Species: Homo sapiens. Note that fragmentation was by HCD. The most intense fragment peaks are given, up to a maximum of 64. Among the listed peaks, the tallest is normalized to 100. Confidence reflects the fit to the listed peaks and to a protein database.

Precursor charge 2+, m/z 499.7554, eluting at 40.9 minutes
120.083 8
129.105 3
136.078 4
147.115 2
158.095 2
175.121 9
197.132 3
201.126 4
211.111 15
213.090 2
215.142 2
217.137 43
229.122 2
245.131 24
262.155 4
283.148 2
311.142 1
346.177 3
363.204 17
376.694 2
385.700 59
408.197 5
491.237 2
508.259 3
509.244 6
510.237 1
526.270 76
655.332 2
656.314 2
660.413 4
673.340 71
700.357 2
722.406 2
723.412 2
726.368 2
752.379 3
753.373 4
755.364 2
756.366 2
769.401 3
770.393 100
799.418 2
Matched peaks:
175.121	y1 +R
262.155	y2 +S
363.204	y3 +T
526.270	y4 +Y
673.340	y5 +F
770.393	y6 +P
385.700	y6^2+
229.122	b2 +[+42.0106]-SV
158.095	y1-NH3
346.177	y3-NH3
508.259	y4-H2O
509.244	y4-NH3
655.332	y5-H2O
656.314	y5-NH3
752.379	y6-H2O
753.373	y6-NH3
376.694	y6-H2O^2+
211.111	b2-H2O
201.126	a2
197.132	internal VP
217.137	internal PF-CO
245.131	internal PF
283.148	internal FY-CO
311.142	internal FY
408.197	internal PFY
120.083	Imm-F
136.078	Imm-Y
Ranking:
- [+42.0106]-SVPFYTSR	99%
Mass error: +9.4 ppm; Matched intensity: 94%; Bond coverage: 6 of 7; Measured neutral mass: 997.496 Da